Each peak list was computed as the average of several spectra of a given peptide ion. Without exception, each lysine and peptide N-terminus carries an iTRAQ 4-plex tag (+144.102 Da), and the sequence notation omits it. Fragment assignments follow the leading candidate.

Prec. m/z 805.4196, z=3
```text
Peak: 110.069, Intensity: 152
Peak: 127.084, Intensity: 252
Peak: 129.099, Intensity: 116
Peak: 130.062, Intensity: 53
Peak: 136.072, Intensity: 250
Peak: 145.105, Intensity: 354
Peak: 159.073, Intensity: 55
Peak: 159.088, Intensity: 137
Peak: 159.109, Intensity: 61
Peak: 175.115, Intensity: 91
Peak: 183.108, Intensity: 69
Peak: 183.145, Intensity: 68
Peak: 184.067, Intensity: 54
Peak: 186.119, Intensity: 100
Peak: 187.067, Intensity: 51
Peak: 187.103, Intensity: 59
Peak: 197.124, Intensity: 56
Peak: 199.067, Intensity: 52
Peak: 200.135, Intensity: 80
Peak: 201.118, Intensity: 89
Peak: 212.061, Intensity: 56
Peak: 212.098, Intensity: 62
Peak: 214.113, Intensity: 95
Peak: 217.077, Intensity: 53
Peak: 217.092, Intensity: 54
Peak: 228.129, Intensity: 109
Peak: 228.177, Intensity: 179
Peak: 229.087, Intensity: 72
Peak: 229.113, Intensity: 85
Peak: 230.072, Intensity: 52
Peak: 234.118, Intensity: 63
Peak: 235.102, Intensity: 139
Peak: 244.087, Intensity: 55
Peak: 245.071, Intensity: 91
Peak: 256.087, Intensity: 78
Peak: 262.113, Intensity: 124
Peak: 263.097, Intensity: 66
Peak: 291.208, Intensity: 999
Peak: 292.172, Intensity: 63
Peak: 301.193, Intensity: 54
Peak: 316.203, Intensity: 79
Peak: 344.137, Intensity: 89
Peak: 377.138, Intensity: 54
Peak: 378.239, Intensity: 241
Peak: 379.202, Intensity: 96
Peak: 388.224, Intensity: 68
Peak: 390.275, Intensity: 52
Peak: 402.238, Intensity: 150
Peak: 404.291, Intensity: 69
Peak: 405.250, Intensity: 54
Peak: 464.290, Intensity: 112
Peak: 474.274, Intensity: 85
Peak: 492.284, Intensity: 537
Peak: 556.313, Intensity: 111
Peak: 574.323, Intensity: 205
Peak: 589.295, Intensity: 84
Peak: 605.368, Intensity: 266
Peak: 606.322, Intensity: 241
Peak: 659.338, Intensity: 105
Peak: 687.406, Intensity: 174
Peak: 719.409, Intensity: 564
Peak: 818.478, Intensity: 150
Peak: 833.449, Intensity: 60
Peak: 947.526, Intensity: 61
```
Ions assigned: cleaved tag = 145.11, internal AS = 159.07, internal SV-CO = 159.11, internal SL-H2O = 183.11, internal NV-CO = 186.12, internal DA = 187.07, internal SV = 187.10, internal LN-CO = 200.14, internal SL = 201.12, internal NV = 214.11, internal ED-CO = 217.08, internal LN = 228.13, internal NN = 229.09, internal VE = 229.11, internal FN-CO = 234.12, internal DF-CO = 235.10, internal ED = 245.07, internal FN = 262.11, internal DF = 263.10, y1 = 291.21, b1 = 292.17, internal VED = 344.14, internal DFN = 377.14, y2 = 378.24, b2 = 379.20, a3 = 464.29, b3-H2O = 474.27, b3 = 492.28, y4-NH3 = 589.30, b4 = 605.37, y4 = 606.32, b5 = 719.41, b6 = 818.48, y6 = 833.45, b7 = 947.53
Peptide matches:
#1 FSLLNVEDASVDFNINNSK: 0.99
Modifications: only the fixed ones; Molecular formula: C101[13C]6H168N26[15N]2O35; Monoisotopic mass: 2413.2369 Da

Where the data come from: Sampled organism(s): Plasmodium falciparum. Frag. method: HCD.